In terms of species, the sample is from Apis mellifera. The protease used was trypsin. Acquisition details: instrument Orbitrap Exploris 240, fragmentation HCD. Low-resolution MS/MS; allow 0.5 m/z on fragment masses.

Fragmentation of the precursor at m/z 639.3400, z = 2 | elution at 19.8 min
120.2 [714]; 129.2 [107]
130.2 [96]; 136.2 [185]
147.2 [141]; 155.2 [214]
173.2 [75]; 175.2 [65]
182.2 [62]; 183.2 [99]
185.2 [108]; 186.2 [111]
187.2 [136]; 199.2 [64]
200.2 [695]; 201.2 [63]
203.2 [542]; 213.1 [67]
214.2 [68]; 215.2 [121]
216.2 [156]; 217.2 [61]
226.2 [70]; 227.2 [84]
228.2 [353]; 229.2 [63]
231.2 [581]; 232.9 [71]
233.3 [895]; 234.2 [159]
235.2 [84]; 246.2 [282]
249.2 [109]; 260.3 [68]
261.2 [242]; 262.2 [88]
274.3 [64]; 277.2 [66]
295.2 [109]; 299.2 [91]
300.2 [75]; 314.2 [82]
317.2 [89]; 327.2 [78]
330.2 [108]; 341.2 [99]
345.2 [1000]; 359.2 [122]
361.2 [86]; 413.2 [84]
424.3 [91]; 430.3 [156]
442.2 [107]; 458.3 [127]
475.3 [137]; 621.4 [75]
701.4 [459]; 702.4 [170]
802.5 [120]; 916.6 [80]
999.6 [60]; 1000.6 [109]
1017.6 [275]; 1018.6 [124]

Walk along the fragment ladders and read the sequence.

The precursor has m/z 639.3400 and charge 2+, which gives a neutral mass of 1276.665 Da.

Series: y; read from: C-terminus; start: water plus a proton (19.018):
y1 147.2: +128.2 = K/Q
y2 260.3: +113.1 = L/I
y3 361.2: +100.9 = T
y4 475.3: +114.1 = N
y6 701.4: +226.1 = a gap, perhaps E + P, or L/I + L/I
y7 802.5: +101.1 = T
y8 916.6: +114.1 = N
y9 1017.6: +101.0 = T
From the last y ion up to MH+: 260.1 = a gap, perhaps E + M, or F + L/I, or L/I + M(+15.99), or P + Y

The steps fix [gap 260.1]TNT[gap 226.1]NTL(K/Q), where a mass stands for residues that they leave open. Any L could be I.

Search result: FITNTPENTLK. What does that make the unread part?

Gap 260.1 -> FI (260.152)
Gap 226.1 -> PE (226.095)
The peptide's calculated mass is 1276.666 Da.

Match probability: 99%
Identified fragments:
  147.2 y(1)
  260.3 y(2)
  361.2 y(3)
  475.3 y(4)
  701.4 y(6)
  802.5 y(7)
  916.6 y(8)
  1017.6 y(9)
  261.2 b(2)
  129.2 y(1)-H2O
  999.6 y(9)-H2O
  233.3 a(2)
  458.3 b(4)-H2O or y(4)-NH3
  1000.6 b(9)-H2O or y(9)-NH3
  702.4 y(6) iso1